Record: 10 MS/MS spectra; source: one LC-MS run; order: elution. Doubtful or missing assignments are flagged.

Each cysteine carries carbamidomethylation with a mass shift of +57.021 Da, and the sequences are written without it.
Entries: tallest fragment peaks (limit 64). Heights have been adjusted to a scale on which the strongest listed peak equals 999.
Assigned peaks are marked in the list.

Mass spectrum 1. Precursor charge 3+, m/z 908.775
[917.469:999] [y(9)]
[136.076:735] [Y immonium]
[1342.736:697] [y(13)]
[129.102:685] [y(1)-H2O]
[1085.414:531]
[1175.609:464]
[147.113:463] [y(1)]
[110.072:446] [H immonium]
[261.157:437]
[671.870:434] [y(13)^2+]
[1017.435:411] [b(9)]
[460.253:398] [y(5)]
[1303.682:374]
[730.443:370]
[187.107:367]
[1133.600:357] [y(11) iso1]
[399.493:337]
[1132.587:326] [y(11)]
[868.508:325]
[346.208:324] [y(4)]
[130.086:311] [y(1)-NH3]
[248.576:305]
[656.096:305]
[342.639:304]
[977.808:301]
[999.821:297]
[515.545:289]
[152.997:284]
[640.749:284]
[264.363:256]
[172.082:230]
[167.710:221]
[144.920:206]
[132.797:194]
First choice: GTEHTFQTDYTTPLSKN(deam)QTLNAGAK
Match confidence: 65%
Could also be: GTEHTFQTDYTTPLSKNQ(deam)TLNAGAK (20%)
The peaks do not settle the modification site.

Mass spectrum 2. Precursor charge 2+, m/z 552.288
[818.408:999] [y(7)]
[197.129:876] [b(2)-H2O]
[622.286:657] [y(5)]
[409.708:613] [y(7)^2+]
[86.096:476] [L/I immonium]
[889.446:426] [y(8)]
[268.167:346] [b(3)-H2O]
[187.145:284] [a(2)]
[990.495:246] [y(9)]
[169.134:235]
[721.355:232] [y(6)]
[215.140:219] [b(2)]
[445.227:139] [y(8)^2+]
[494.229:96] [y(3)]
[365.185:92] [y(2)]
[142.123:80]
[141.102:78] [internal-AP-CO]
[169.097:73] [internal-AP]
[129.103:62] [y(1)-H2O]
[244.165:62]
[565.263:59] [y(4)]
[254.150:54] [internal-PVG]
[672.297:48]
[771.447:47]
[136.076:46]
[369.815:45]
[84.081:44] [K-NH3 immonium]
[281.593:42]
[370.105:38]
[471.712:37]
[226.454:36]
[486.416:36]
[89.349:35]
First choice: ITAPVGAEW(diox)K
Match confidence: 90%
PTMs: dioxidation on W9; Elemental formula: C50H78N12O16; Share of listed intensity explained: 89%; Residues whose order the peaks leave open: W9-K10

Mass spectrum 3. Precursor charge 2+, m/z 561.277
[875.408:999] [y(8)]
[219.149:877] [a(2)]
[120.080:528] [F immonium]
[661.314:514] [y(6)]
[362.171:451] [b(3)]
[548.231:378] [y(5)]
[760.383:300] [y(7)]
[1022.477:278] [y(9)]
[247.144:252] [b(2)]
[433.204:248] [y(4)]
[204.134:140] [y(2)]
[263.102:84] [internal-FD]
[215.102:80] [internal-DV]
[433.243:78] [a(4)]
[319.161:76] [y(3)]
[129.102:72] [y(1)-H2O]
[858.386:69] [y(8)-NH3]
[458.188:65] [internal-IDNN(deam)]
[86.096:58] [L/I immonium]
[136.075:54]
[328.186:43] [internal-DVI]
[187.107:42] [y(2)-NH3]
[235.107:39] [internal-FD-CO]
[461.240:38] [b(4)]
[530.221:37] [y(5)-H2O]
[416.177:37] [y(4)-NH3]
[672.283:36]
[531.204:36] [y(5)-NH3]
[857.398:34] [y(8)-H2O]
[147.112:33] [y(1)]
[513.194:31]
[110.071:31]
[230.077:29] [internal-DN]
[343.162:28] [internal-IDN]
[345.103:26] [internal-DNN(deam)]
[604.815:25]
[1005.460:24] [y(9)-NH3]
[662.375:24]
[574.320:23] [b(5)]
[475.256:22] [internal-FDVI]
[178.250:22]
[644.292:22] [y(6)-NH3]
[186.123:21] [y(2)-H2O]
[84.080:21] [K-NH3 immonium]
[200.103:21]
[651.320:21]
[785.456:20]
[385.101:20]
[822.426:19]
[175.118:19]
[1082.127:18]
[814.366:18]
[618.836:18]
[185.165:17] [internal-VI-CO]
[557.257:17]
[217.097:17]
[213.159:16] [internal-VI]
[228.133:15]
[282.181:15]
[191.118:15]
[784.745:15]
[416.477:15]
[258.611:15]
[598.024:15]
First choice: VFDVIDNN(deam)GK
Match confidence: 99%
PTMs: deamidation on N8; Elemental formula: C49H76N12O18; Share of listed intensity explained: 92%; Residues whose order the peaks leave open: none

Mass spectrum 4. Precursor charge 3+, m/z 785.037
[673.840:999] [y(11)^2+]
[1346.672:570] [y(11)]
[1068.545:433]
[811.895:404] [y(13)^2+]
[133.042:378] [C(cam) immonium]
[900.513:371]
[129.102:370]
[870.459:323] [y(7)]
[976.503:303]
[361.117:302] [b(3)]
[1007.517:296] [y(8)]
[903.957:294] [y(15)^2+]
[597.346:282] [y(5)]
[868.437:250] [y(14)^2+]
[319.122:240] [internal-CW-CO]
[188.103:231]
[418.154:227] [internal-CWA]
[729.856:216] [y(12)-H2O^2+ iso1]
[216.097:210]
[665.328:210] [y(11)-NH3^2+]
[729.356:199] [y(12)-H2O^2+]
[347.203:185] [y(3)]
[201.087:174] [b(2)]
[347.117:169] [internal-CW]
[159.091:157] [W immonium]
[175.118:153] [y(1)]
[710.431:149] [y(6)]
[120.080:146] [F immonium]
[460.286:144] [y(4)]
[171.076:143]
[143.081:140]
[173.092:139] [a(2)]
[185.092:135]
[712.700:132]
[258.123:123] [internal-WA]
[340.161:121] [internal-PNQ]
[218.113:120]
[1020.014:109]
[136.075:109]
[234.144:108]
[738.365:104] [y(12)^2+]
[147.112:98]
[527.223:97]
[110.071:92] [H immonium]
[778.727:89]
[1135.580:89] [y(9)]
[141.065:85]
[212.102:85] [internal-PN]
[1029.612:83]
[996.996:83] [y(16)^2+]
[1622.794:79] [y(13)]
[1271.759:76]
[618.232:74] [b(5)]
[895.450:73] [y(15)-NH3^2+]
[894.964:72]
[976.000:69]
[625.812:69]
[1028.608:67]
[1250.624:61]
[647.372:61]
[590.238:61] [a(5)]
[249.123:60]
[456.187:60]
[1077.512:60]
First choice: GE(me)CWAIFEPNQHCIHITAR
Match confidence: 90%
PTMs: methylation on E2; Elemental formula: C103H153N31O29S2; Share of listed intensity explained: 65%; Residues whose order the peaks leave open: G1-E2, P9-N10, T17-A18

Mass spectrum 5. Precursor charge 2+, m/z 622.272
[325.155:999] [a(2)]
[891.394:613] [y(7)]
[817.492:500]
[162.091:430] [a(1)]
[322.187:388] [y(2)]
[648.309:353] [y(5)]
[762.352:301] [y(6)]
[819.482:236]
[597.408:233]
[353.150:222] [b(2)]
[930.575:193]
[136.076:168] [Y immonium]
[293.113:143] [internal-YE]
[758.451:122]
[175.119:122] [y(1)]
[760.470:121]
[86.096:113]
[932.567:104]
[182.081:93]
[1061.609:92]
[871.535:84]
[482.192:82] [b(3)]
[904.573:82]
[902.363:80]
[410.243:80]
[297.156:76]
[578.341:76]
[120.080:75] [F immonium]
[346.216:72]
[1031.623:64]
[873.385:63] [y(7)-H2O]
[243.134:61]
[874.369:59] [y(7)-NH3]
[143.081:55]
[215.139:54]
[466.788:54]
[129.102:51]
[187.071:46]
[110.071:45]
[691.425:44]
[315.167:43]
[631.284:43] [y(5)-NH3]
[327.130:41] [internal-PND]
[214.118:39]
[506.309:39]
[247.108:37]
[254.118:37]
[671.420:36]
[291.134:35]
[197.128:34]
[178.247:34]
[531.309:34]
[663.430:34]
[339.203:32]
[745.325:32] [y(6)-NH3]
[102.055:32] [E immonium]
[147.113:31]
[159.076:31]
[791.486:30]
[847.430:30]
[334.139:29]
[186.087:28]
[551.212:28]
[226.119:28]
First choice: (+26)-YYENPNDFR
Match confidence: 80%

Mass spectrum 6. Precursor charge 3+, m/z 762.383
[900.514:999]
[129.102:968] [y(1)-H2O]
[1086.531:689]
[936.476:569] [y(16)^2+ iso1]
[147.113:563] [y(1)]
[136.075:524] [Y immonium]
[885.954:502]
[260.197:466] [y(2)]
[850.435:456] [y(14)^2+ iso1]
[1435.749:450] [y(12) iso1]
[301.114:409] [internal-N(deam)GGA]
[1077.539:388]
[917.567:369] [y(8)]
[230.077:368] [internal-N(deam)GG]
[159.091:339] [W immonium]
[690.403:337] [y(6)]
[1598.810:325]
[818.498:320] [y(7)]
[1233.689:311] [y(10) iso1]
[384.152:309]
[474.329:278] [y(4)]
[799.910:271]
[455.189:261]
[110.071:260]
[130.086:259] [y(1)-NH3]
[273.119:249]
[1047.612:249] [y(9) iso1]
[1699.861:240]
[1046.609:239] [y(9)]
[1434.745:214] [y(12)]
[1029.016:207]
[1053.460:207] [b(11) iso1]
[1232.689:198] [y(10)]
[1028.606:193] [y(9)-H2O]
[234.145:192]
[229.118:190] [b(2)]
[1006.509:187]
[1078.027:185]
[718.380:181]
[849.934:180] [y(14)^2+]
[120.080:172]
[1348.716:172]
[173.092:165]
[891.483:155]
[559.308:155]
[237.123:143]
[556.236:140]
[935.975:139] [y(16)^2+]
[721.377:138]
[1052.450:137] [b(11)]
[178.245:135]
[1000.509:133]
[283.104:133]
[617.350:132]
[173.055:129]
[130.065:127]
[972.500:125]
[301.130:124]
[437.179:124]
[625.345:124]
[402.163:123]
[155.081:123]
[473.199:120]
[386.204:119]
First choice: IN(deam)GGATATYSDWEVKTDTIIK as its M+1 isotope
Match confidence: 90%
PTMs: deamidation on N2; Elemental formula: C101H158N24O36; Share of listed intensity explained: 51%; Residues whose order the peaks leave open: I1-N2, G3-A5, T6-A7, T8-Y9, S10-D11, T16-D17, T18-I19

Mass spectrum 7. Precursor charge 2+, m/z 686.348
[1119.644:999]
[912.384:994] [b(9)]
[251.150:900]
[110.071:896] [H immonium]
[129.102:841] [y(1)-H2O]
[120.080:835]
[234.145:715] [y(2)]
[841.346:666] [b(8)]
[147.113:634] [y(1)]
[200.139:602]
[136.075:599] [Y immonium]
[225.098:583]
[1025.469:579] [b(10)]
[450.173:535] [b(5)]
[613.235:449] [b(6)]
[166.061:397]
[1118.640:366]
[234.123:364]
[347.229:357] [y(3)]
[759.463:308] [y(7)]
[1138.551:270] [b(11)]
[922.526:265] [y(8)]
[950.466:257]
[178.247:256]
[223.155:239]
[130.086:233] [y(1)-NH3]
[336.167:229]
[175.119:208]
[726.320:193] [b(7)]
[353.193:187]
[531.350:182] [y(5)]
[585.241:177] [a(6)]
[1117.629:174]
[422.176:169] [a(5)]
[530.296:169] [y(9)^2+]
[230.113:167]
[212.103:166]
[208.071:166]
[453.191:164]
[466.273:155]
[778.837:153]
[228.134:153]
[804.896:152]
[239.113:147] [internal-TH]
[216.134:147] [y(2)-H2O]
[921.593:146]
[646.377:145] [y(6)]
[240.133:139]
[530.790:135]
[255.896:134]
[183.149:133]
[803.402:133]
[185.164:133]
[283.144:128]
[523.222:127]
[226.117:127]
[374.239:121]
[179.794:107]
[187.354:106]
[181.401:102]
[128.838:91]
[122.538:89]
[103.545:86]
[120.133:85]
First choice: GN(-nh3)GTHYIDAILSK
Match confidence: 70%

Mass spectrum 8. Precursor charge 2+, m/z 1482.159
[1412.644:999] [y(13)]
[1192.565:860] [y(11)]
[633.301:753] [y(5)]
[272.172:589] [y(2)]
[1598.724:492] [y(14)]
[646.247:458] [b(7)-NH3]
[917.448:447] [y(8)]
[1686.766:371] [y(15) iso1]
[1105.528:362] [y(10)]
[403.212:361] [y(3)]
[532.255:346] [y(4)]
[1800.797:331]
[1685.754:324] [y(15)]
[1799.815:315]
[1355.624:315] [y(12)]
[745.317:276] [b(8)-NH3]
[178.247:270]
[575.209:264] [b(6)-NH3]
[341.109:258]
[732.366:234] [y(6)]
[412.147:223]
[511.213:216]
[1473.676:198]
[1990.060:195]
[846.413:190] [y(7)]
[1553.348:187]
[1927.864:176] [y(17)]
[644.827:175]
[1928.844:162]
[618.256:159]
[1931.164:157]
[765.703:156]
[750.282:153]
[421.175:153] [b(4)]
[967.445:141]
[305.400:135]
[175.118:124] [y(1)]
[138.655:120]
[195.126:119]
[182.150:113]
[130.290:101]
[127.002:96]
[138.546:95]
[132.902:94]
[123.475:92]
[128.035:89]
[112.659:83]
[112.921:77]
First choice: YAADNGAVICQNSWGYSSTANVTEMPR as its M+1 isotope
Match confidence: 98%
PTMs: only the fixed ones; Elemental formula: C125H188N36O44S2; Share of listed intensity explained: 64%; Residues whose order the peaks leave open: Y1-D4, N5-C10, Q11-N12, S18-T19

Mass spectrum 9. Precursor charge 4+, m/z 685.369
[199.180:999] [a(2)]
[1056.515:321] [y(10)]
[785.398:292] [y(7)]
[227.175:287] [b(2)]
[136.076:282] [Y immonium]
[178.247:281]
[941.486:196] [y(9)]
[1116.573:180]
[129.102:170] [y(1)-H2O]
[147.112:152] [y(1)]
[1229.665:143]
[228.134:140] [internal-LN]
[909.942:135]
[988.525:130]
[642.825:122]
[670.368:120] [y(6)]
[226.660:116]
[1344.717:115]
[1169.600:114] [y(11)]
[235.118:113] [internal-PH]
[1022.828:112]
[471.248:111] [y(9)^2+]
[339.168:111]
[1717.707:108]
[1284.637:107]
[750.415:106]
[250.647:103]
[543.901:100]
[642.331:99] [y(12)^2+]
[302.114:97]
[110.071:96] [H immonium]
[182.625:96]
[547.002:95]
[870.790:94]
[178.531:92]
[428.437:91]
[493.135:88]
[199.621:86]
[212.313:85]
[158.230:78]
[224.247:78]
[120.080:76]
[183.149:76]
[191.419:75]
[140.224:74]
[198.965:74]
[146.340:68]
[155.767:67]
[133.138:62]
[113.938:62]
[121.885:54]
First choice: LIYTPHIYLVELNIDGVN(deam)HAAIMK
Match confidence: 90%
PTMs: deamidation on N18; Elemental formula: C127H200N30O35S; Share of listed intensity explained: 49%; Residues whose order the peaks leave open: Y3-L12, G16-V17, H19-M23

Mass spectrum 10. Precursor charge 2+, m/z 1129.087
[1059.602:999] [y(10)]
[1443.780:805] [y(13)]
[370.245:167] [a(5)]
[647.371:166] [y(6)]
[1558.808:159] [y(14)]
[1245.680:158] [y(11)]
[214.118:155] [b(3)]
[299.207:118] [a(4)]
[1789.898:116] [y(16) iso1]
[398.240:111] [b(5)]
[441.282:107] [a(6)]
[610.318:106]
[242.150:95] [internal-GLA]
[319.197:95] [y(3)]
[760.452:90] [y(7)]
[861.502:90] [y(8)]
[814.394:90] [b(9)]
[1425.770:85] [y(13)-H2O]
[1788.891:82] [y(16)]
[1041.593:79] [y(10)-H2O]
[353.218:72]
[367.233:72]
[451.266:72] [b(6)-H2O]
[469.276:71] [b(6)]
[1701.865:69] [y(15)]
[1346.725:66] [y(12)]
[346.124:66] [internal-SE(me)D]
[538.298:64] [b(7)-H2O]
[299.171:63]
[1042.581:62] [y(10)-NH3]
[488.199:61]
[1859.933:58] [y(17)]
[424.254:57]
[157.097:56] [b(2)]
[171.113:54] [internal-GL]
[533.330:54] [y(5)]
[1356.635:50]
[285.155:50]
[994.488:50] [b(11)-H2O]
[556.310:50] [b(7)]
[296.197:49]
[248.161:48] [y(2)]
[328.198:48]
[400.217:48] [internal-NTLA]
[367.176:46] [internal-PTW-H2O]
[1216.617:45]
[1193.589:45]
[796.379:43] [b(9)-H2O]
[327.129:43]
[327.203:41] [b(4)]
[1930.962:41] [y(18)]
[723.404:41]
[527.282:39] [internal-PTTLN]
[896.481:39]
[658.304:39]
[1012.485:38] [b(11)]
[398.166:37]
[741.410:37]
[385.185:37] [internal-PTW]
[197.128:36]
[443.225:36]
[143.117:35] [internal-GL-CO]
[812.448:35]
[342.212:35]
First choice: GVGLAASE(me)DPTWPTTLNTLATK
Match confidence: 90%
PTMs: methylation on E8; Elemental formula: C100H161N25O34; Share of listed intensity explained: 82%; Residues whose order the peaks leave open: G1-V2, P13-T14, T18-L19, T21-K22

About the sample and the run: Source species: Prevotella intermedia ATCC 25611 = DSM 20706. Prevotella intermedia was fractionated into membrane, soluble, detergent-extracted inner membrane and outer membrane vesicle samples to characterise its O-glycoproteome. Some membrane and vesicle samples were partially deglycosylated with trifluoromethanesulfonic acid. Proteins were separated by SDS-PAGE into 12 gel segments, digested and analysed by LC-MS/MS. Conditions of this sample: strain: ATCC 25611. Digested with trypsin. The instrument was Orbitrap Fusion Lumos.